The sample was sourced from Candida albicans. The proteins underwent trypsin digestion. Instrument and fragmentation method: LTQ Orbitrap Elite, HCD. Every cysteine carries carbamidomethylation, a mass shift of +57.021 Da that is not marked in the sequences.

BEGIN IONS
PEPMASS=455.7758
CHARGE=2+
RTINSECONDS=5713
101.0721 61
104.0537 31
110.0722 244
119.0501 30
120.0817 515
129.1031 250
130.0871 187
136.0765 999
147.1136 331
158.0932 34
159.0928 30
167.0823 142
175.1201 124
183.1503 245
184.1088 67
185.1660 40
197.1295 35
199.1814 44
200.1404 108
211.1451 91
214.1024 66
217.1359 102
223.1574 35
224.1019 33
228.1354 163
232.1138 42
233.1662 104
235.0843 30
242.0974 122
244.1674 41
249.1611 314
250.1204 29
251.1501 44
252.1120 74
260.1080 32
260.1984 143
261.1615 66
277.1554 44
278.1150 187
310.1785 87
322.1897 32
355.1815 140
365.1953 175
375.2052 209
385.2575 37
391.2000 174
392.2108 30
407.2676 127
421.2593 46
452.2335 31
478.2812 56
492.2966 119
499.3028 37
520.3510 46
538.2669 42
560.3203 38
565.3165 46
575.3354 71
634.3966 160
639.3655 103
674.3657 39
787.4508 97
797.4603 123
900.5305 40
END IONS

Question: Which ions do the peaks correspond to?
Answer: y1 +K = 147.11, y2 +I = 260.20, y3 +F = 407.27, y4 +L = 520.35, y5 +N = 634.40, y6 +Y = 797.46, b2 +LY = 277.16, b3 +N = 391.20, y1-H2O = 129.10, y1-NH3 = 130.09, a2 = 249.16, NL-CO internal = 200.14, NL internal = 228.14, LF-CO internal = 233.17, YN-CO internal = 250.12, LF internal = 261.16, YN internal = 278.12, NLF internal = 375.21, YNLF internal = 538.27, Imm-F = 120.08, Imm-Y = 136.08

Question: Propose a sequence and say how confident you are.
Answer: LYNLFIK (99%)